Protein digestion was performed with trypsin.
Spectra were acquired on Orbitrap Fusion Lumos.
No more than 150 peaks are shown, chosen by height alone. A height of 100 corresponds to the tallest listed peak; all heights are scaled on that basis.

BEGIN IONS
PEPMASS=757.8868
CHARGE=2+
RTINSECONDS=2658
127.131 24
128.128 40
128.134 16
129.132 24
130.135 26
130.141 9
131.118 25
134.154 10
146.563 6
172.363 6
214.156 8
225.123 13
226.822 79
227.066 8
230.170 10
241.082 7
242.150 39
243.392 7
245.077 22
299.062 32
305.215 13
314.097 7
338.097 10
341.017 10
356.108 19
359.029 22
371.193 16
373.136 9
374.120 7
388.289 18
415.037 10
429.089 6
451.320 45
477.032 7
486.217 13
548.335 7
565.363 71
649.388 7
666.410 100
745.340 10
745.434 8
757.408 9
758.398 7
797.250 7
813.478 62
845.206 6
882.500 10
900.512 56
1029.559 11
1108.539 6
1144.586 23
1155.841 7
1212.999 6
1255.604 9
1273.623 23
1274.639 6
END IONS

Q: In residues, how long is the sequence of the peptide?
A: Residues: 10.

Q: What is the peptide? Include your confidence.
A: LQEDESFTNK(+304.21)
Confidence: firm, 99%

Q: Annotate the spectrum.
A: 127.131 is reporter; 128.128 is reporter; 128.134 is reporter; 129.132 is reporter; 130.135 is reporter; 130.141 is reporter; 134.154 is reporter; 214.156 is a2; 225.123 is b2-NH3; 227.066 is ED-H2O internal; 242.150 is b2; 245.077 is ED internal; 305.215 is tag ion; 356.108 is EDE-H2O internal; 371.193 is b3; 373.136 is QED internal; 374.120 is EDE internal; 451.320 is y1; 486.217 is b4; 548.335 is y2-NH3; 565.363 is y2; 649.388 is y3-NH3; 666.410 is y3; 813.478 is y4; 882.500 is y5-H2O; 900.512 is y5; 1029.559 is y6; 1144.586 is y7; 1255.604 is y8-H2O; 1273.623 is y8

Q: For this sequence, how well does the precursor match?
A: m/z calculated: 757.8865. Resulting error: +0.4 ppm.

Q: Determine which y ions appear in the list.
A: y1, y2, y3, y4, y5, y6, y7 and y8.

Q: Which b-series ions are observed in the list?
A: b2, b3 and b4.